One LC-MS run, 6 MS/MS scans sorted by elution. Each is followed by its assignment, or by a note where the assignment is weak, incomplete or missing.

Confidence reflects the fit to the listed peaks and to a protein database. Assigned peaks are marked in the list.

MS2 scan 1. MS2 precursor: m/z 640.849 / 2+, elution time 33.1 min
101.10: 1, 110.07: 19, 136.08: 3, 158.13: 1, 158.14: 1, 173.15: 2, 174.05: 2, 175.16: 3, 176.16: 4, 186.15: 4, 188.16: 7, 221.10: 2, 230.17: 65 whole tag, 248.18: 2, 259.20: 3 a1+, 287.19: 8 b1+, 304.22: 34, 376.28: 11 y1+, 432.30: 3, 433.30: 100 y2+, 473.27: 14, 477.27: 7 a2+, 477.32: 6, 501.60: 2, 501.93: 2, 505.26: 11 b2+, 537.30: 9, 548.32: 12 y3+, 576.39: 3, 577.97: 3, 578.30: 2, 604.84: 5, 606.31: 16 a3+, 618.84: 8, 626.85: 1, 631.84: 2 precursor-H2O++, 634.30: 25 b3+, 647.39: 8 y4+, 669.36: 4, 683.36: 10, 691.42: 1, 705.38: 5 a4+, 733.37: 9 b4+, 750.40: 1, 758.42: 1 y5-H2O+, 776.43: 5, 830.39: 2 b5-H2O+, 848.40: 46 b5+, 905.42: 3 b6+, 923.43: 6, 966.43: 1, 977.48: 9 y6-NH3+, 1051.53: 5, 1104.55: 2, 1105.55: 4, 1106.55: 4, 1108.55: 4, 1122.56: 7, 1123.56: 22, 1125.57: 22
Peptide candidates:
- (tmt)-GW(diox)EVDGK(tmt) (very likely, 90%)
Bond coverage: 6 of 6; Source protein: Starch-binding domain-containing protein 1 (Stbd1, Q8C7E7); Location: 229-235; Residues the ladder does not order: none

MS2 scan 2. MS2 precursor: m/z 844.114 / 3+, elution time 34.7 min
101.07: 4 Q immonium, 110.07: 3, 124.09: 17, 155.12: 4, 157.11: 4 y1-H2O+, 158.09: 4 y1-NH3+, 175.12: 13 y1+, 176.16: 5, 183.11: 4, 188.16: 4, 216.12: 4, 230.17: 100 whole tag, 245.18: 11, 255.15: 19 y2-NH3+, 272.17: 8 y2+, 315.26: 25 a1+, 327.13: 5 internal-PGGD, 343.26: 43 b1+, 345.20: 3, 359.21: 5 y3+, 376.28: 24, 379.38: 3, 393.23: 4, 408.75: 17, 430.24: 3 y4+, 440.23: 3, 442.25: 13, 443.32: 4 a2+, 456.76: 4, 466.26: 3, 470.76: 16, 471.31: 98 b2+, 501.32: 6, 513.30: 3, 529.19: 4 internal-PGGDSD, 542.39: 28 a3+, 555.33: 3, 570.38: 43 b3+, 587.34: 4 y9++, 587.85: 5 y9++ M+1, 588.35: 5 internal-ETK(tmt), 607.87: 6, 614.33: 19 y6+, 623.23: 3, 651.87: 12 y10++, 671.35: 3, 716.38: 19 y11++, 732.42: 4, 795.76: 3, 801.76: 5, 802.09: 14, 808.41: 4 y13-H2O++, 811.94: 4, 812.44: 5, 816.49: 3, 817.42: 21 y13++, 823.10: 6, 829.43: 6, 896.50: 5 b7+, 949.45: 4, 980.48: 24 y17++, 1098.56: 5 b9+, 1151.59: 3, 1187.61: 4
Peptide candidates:
- (tmt)-LQVPGGDSDEETK(tmt)TPSASPR at M+1 (near certain, 99%)
Bond coverage: 12 of 19; Source protein: Obscurin (Obscn, A2AAJ9); Location: 6505-6524; Residues the ladder does not order: P4-D7, S8-D9, T12-T14, P15-S16

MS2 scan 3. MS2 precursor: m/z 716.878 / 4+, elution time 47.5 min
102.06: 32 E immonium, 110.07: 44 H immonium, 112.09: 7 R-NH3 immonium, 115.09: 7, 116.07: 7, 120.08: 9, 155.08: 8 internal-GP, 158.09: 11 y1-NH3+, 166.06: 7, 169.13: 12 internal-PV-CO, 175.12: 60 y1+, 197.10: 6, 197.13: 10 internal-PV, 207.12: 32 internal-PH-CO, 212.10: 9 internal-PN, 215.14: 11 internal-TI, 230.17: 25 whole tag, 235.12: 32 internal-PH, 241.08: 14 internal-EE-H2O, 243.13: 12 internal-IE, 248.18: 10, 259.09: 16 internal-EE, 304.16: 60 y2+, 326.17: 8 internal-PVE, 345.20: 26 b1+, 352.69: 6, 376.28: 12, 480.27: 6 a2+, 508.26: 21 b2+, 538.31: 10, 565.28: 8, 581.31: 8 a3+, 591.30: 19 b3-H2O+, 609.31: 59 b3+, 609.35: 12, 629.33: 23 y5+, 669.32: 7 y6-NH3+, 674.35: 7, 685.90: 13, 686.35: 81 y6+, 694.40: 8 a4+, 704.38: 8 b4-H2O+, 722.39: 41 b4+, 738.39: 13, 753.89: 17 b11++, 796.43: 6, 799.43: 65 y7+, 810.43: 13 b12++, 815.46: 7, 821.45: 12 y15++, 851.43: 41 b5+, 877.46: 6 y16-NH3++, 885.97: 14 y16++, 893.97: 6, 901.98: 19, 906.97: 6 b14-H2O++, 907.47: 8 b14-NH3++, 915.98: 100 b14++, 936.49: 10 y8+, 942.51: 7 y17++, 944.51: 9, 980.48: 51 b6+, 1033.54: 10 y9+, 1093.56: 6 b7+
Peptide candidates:
- (tmt)-DYTIEEIEAGRLPNPHLGPVEER at M+1 (near certain, 99%)
Bond coverage: 17 of 22; Source protein: Dysferlin (Dysf, Q9ESD7); Location: 1737-1759; Residues the ladder does not order: A9-R11, P13-N14, P19-E21

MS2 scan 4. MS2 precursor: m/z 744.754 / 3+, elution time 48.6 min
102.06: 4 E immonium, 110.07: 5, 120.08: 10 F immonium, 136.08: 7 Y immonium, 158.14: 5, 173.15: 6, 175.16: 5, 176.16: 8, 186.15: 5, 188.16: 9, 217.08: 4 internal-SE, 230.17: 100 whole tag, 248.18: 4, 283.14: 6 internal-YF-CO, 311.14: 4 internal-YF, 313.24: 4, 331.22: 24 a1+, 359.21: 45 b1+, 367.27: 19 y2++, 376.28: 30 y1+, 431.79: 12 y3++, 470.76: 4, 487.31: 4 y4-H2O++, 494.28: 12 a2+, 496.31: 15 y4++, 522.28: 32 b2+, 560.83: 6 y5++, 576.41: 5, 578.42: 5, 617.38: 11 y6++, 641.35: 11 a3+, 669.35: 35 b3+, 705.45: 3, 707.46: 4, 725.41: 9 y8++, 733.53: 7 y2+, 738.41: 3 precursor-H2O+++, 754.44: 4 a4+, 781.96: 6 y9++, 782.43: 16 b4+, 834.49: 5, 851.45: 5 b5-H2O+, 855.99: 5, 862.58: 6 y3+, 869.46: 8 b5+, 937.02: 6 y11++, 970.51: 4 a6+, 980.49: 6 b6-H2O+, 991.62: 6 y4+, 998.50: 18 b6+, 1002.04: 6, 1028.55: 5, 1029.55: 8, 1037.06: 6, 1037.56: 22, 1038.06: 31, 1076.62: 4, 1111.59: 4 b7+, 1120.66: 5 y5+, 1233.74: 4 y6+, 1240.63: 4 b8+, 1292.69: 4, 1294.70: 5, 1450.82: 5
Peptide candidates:
- (tmt)-EYFLSEIEEEK(tmt)K(tmt) at M+1 (near certain, 99%)
Bond coverage: 11 of 11; Source protein: Kelch-like protein 41 (Klhl41, A2AUC9); Location: 60-71; Residues the ladder does not order: none

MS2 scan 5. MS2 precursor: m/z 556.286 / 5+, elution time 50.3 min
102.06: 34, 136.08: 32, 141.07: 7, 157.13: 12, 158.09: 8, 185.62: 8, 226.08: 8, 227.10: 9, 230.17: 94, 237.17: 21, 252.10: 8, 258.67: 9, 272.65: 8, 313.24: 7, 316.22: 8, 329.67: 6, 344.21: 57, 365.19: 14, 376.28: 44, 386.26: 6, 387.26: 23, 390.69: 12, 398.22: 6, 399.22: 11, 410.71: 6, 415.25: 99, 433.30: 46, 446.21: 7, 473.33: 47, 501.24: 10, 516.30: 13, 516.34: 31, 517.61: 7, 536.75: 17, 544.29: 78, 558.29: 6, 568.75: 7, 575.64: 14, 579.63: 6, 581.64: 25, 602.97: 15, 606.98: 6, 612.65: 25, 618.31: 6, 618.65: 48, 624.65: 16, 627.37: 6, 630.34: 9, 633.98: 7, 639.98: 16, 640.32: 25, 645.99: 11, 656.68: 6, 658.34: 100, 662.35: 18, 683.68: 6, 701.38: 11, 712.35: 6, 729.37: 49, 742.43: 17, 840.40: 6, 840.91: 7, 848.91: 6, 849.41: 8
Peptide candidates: not identified

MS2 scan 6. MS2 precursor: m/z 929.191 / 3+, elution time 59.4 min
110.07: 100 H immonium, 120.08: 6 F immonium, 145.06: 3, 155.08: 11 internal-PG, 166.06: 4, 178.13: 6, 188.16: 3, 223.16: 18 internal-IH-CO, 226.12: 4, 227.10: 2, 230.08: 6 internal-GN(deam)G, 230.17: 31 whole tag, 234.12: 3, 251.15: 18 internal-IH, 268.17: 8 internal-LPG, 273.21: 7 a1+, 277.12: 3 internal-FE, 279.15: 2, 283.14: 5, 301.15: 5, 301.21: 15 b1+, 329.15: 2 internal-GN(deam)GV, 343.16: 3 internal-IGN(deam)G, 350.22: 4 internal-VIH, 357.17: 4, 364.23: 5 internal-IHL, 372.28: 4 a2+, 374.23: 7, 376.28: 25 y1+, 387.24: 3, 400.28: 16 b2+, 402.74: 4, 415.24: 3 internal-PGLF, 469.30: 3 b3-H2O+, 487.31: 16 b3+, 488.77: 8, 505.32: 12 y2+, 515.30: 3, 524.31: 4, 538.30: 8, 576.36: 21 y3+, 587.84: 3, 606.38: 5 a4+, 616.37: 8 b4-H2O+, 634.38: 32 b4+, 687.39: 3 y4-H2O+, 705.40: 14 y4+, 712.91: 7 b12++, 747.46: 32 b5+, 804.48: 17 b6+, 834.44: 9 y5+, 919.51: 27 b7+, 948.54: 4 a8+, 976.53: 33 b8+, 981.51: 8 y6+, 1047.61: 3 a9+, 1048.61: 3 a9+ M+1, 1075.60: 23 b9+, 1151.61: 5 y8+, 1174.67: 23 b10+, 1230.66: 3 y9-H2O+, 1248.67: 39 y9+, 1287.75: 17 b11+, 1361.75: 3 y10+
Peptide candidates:
- (tmt)-AVSFIGN(deam)GVVIHLPGLFEEAEK(tmt) (near certain, 99%)
Bond coverage: 20 of 21; Source protein: Adenylosuccinate synthetase isozyme 1 (Adss1, P28650); Location: 94-115; Residues the ladder does not order: G15-L16

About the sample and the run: This sample is of Mus musculus origin. Sample details: strain: C57BL/6 background; material: tibialis anterior muscle; health: mixed: healthy and Duchenne muscular dystrophy models; multiplexed genotypes: wild type, mdx, mdx52 (3 mice each); fraction: IEF fraction 42. The digestion used trypsin. Instrument and fragmentation method: Q Exactive, HCD.